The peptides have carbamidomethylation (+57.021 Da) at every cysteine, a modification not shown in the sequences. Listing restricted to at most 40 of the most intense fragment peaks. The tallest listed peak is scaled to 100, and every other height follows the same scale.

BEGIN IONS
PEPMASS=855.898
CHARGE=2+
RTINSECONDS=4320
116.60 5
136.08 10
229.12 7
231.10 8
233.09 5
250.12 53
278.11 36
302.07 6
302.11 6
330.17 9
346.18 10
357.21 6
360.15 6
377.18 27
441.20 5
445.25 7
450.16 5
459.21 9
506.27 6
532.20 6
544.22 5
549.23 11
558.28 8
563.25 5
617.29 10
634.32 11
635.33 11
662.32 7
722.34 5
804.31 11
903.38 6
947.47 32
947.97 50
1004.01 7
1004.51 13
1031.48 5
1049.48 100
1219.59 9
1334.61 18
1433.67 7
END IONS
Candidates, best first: {"NYVDGIPTETDMEVK": 0.99}
Modifications: none | Monoisotopic mass: 1709.7818 Da | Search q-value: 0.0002 | Observed mass: 1709.781 Da
Assigned peaks: y4 at 506.27, y6 +TD at 722.34, y9 +PTE at 1049.48, y11 +GI at 1219.59, y12 +D at 1334.61, y13 +V at 1433.67, b2 +NY at 278.11, b3 +V at 377.18, b5 +DG at 549.23, b6 +I at 662.32, y3-H2O at 357.21, y9-H2O at 1031.48, b3-NH3 at 360.15, b5-NH3 at 532.20, a2 at 250.12, a6 at 634.32, internal-EV at 229.12, internal-TE at 231.10, internal-PTETD at 544.22, Imm-Y at 136.08

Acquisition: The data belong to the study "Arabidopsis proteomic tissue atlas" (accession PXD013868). The biological material was derived from Arabidopsis thaliana. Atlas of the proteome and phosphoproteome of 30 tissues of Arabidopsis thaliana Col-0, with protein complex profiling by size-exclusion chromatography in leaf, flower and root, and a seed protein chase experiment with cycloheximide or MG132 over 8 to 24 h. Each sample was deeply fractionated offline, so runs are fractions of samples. The sample: strain: Columbia-0; genotype: wild type. For digestion, trypsin was used. Spectra from Q Exactive HF, fragmentation method HCD.